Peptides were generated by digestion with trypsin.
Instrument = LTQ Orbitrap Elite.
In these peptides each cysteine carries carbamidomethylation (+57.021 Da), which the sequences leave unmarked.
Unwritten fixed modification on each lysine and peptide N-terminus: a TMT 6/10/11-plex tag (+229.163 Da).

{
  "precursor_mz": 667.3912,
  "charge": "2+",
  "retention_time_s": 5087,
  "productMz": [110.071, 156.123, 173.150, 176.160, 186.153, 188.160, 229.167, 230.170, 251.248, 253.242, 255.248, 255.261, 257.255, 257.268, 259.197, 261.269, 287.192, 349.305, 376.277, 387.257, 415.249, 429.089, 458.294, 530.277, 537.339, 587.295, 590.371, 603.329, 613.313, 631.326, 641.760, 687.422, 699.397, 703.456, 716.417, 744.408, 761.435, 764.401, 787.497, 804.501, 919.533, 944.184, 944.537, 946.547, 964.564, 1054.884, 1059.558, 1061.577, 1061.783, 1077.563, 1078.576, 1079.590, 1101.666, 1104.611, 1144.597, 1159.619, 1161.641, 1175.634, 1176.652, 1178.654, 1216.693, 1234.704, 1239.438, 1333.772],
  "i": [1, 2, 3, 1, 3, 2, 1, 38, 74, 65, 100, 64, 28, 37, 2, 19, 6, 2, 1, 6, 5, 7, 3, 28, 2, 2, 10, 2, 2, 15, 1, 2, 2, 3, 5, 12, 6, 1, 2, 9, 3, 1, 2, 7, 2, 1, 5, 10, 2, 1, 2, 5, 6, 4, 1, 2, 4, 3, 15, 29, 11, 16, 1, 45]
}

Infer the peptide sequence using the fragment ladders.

Charge 2+ and m/z 667.3912 put the neutral mass of the precursor at 1332.768 Da.

y ladder, read from the C-terminal end, beginning with water plus a proton (19.018):
y(n) 590.371: +571.353 = a gap of unknown composition
y(n) 703.456: +113.085 = L/I
y(n) 804.501: +101.045 = T
y(n) 919.533: +115.032 = D
Difference between MH+ and the last y ion: 414.24 = a gap that could be A + N, or G + Q, after taking off the terminal +229.16

b-ion series, N-terminus onward, starting at 1.007 (a proton):
b1 287.192: +286.185 = G with the terminal +229.16
b2 415.249: +128.057 = Q
b3 530.277: +115.028 = D
b4 631.326: +101.049 = T
b5 744.408: +113.082 = L/I
b6 1101.666: +357.258 = K(+229.16)
b7 1216.693: +115.027 = D
End of the b ladder to MH+ - H2O: 99.07 = V

matched_peptide = GQDTLKDV; calculated_mass = 1332.765 Da. The ladders do not distinguish L from I.

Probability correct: 0.99
Annotation:
cleaved tag: 230.170
a1: 259.197
b1: 287.192
a2: 387.257
b2: 415.249
b3: 530.277
y3: 590.371
a4: 603.329
b4-18: 613.313
b4: 631.326
y4: 703.456
a5: 716.417
b5: 744.408
y5: 804.501
y6: 919.533
b6: 1101.666
b7: 1216.693
precursor: 1333.772